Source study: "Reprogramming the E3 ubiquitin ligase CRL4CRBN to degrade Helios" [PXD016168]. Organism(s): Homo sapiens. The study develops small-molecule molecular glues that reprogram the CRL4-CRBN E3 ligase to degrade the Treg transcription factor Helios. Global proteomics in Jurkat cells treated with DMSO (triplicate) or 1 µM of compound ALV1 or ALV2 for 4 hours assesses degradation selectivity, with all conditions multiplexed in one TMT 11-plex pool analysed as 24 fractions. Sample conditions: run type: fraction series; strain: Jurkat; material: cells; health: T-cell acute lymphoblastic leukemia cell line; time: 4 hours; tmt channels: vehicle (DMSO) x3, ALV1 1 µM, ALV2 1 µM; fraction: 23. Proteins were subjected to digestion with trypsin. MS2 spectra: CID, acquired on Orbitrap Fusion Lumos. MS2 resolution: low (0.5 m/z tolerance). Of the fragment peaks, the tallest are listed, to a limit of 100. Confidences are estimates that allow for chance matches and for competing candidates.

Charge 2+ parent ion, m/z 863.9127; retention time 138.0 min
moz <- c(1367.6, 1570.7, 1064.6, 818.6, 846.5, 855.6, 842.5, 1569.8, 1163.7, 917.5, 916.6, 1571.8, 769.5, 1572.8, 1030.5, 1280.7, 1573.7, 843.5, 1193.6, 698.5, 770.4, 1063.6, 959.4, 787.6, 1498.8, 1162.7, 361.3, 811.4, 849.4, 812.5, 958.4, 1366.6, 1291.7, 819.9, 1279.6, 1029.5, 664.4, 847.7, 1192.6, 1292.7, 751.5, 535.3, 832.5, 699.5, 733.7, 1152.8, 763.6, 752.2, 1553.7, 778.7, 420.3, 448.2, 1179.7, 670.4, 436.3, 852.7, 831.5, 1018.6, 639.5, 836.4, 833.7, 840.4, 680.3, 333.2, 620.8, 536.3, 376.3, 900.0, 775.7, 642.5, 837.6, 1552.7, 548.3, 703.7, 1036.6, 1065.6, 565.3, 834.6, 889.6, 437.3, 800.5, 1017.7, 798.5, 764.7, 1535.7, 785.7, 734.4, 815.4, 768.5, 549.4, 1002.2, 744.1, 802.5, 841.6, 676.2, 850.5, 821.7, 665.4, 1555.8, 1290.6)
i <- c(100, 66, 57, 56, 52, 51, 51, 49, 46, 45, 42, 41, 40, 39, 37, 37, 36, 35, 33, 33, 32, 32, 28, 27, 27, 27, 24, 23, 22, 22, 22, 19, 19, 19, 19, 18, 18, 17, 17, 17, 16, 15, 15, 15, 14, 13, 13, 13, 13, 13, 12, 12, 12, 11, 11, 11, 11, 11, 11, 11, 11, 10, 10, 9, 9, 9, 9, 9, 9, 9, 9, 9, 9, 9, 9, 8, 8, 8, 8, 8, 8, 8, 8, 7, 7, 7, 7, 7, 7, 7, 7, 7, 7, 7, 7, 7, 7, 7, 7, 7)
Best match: (tmt)-MSSYAFFVQ(deam)TC(cam)R
Estimated confidence: very likely, 95%
PTMs: a TMT 6/10/11-plex tag on the N-terminus, deamidation on Q9 and carbamidomethylation on C11; Chemical formula: C74[13C]4H116N17[15N]O22S2; Error: +2.9 ppm; Backbone bonds with an ion: 10 of 11; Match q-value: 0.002; Residues whose order the peaks leave open: T10-C11
Ion assignments: b6 at 916.6, b5 at 769.5, b4 at 698.5, b7 at 1063.6, b8 at 1162.7, b1 at 361.3, y6 at 811.4, y7 at 958.4, y11 at 1366.6, b9 at 1291.7, y10 at 1279.6, y8 at 1029.5, y5 at 664.4, y9 at 1192.6, b9 M+1 at 1292.7, b5-H2O at 751.5, b3 at 535.3, b4 M+1 at 699.5, a2 at 420.3, b2 at 448.2, a4 at 670.4, y3 at 436.3, b4-H2O at 680.3, a1 at 333.2, b11 at 1552.7, y4-NH3 at 548.3, y4 at 565.3, b11-NH3 at 1535.7, y5 M+1 at 665.4